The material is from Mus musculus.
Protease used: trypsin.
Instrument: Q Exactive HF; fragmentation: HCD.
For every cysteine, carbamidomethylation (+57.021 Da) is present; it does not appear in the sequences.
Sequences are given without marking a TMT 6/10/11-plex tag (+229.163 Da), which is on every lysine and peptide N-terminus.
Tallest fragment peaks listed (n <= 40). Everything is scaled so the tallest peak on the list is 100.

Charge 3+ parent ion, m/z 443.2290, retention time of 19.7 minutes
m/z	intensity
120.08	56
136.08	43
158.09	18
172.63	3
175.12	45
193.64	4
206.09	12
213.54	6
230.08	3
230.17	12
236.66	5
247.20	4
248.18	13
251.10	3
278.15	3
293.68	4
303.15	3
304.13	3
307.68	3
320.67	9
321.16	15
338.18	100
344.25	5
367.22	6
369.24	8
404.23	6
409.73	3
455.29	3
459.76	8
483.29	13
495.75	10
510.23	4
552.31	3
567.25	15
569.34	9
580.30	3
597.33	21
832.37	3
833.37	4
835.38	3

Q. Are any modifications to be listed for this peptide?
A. No, none to report.

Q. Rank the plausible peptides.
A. RNNFGGDYR - very strong, 99%

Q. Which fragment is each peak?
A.
y(2): 338.18
imm(F): 120.08
y(1): 175.12
imm(Y): 136.08
b(3)-NH3: 597.33
y(1)-NH3: 158.09
y(2)-NH3: 321.16
y(5): 567.25
b(2)-NH3: 483.29
cleaved tag: 230.17
b(7)++: 495.75
b(1)++: 193.64
y(4): 510.23
b(5)++: 409.73
b(3)++: 307.68
internal GGD: 230.08

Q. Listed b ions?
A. b1, b3, b5 and b7.

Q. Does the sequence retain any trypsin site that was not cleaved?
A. 1 found, after R1.